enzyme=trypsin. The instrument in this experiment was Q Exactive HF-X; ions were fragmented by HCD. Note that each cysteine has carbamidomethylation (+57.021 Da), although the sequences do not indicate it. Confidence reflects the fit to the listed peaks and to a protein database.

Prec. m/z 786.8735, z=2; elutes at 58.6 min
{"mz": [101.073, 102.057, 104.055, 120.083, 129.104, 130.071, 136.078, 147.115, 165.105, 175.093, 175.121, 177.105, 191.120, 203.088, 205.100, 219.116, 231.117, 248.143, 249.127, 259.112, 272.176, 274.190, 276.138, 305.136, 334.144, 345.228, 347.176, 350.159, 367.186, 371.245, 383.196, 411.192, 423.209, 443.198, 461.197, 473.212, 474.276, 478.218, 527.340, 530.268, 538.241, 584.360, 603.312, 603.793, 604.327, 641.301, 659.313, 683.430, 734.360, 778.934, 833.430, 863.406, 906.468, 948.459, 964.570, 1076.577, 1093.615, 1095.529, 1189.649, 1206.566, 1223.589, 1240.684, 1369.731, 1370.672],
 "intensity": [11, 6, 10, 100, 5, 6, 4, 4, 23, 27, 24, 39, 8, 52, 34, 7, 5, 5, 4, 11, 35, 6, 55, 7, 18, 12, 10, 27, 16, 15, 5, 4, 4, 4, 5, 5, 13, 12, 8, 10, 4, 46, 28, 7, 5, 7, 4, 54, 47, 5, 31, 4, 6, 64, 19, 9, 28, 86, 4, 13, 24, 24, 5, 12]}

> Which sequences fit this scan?
MAFQFDVMEEAVR, probability 99%

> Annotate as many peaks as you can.
101.073 = imm(Q), 102.057 = imm(E), 104.055 = imm(M), 120.083 = imm(F), 175.093 = a2, 175.121 = y1, 191.120 = internal-AF-CO, 203.088 = b2, 219.116 = internal-AF, 231.117 = internal-VM, 248.143 = internal-FQ-CO, 274.190 = y2, 276.138 = internal-FQ, 345.228 = y3, 347.176 = internal-AFQ, 350.159 = b3, 423.209 = internal-FQF, 461.197 = b4-NH3, 474.276 = y4, 478.218 = b4, 538.241 = internal-FQFD, 603.312 = y5, 734.360 = y6, 833.430 = y7, 948.459 = y8, 1095.529 = y9, 1206.566 = y10-NH3, 1223.589 = y10

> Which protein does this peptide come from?
L-serine dehydratase (sdaAA, A0A1D2LXS2, Brochothrix thermosphacta), residues 43 to 55.

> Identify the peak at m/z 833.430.
At m/z 833.430 the ion is y7, which denotes the last 7 residues (VMEEAVR), charge 1+.

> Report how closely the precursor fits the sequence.
Using the theoretical m/z of 786.8629, one obtains an error of +13.5 ppm.

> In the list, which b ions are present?
b2, b3 and b4.